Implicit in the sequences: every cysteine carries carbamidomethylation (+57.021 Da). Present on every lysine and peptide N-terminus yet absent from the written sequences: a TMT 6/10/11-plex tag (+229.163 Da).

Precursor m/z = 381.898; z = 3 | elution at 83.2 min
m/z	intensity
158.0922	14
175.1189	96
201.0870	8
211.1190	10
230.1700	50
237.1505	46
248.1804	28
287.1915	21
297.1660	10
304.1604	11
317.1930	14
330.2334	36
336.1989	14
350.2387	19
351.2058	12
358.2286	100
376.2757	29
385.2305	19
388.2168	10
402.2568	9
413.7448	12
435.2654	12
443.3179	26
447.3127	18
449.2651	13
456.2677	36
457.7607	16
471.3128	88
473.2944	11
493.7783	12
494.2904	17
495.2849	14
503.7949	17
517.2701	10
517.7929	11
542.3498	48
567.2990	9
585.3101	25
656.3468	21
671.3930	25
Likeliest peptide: GALAEAARR
Probability: 99%
PTMs: only the fixed ones
Theoretical neutral mass: 1142.6723 Da
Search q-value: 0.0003
Protein: Proline-rich AKT1 substrate 1 (AKT1S1, Q96B36)
Neutral mass: 1142.672 Da
Stretches of unproven order: A7-R8
Marked peaks:
| m/z | ion |
|---|---|
| 358.2286 | b2+ |
| 175.1189 | y1+ |
| 471.3128 | b3+ |
| 230.1700 | cleaved tag |
| 542.3498 | b4+ |
| 237.1505 | y4++ |
| 330.2334 | a2+ |
| 456.2677 | y4-NH3+ |
| 443.3179 | a3+ |
| 585.3101 | y5-NH3+ |
| 671.3930 | b5+ |
| 287.1915 | b1+ |
| 656.3468 | y6-NH3+ |
| 385.2305 | y3-NH3+ |
| 158.0922 | y1-NH3+ |
| 473.2944 | y4+ |
| 402.2568 | y3+ |
| 201.0870 | int. AE |

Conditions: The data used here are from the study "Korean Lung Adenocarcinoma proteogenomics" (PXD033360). The sample comes from Homo sapiens. Recorded for this sample: material: lung tissue; clinical group: never-smoker lung adenocarcinoma without EGFR or ALK alteration; extract: tryptic peptides, high-pH reversed-phase fraction, global proteome; fraction: 18. Proteins were digested with trypsin. The measurements used Q Exactive as the mass spectrometer and HCD for fragmentation.